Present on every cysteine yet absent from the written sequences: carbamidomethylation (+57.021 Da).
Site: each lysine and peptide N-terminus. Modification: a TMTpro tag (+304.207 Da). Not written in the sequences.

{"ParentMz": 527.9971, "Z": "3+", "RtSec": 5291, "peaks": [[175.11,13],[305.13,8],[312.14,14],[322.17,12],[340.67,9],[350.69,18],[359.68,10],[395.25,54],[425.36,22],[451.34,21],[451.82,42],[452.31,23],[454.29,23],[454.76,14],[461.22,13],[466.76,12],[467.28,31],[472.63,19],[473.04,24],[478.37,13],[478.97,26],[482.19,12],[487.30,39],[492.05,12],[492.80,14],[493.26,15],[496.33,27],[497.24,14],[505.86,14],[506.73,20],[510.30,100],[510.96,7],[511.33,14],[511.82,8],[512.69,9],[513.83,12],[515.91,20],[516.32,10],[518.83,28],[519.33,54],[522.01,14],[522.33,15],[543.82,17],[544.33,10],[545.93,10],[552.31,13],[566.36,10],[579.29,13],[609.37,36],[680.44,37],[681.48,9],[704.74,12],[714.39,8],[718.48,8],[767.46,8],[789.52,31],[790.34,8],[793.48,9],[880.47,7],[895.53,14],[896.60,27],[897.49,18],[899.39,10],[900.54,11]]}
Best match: AALTGALALALHR
ID confidence: 0.99
Elemental formula: C65[13C]7H125N19[15N]2O18
Monoisotopic mass: 1580.9687 Da
Precursor error: +0.5 ppm
Residues the ladder does not order: A1-L3
Identified fragments: 175.11 [y1], 305.13 [y5(2+)], 312.14 [y2], 340.67 [y6(2+)], 395.25 [b6(2+)], 425.36 [y3], 451.82 [b7(2+)], 461.22 [y9(2+)], 478.37 [b8-18(2+) or y4-18], 487.30 [b8(2+)], 496.33 [y4], 511.82 [y10(2+)], 522.33 [precursor-18(3+)], 543.82 [b9(2+)], 609.37 [y5], 680.44 [y6], 681.48 [y6 isotope], 704.74 [b12(2+)], 718.48 [b5], 789.52 [b6], 790.34 [b6 isotope], 793.48 [y7]

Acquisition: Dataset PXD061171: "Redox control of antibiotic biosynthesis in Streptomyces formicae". The analysed material came from Streptomyces formicae. The sample: material: whole-cell biomass; medium: SFM agar; time: 5 days growth. Protein digestion was performed with trypsin. Precursors were fragmented using CID; instrument: Orbitrap Eclipse. Fragment tolerance: 0.5 m/z.